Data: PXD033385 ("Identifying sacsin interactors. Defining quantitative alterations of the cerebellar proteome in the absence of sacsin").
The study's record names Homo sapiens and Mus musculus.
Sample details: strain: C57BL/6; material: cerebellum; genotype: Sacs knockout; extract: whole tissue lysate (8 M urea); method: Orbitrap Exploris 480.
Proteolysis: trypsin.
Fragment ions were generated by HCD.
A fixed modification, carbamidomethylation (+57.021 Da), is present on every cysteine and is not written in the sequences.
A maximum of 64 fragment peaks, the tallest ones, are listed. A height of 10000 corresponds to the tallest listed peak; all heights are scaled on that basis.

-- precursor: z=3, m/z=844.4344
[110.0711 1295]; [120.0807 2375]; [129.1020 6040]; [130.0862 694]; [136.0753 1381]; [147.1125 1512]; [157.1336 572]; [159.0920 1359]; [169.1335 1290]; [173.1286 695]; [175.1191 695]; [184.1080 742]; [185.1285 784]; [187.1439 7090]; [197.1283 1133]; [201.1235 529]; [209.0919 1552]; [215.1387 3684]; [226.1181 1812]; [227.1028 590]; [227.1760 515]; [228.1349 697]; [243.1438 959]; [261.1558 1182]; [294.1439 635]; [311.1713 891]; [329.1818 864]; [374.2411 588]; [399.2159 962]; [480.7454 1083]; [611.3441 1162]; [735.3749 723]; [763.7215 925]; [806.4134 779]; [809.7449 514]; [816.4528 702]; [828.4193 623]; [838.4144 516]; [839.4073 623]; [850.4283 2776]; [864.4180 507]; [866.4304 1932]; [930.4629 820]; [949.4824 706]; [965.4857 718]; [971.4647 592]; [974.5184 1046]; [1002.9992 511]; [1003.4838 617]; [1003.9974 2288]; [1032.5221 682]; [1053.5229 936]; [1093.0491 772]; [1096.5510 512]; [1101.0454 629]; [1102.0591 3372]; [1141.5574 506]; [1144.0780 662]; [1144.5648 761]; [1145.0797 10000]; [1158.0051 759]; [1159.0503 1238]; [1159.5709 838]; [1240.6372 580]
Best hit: TLNPVFNEQFTFKVP[+15.9949]YSELGGK
Conf.: 0.65
Neutral mass: 2530.281 Da
Annotated peaks:
  187.1439 a2
  129.1020 y1-H2O
  215.1387 b2
  1102.0591 y19++
  120.0807 Imm-F
  1003.9974 y17++
  866.4304 y8
  147.1125 y1
  136.0753 Imm-Y
  261.1558 y3
  197.1283 b2-H2O
  243.1438 y5-H2O++
  1053.5229 y18++
  311.1713 b3-H2O
  329.1818 b3
  930.4629 y16++
  1093.0491 y19-H2O++
  735.3749 y7-H2O
  965.4857 y9
  228.1349 internal-LN
  130.0862 y1-NH3
  374.2411 y4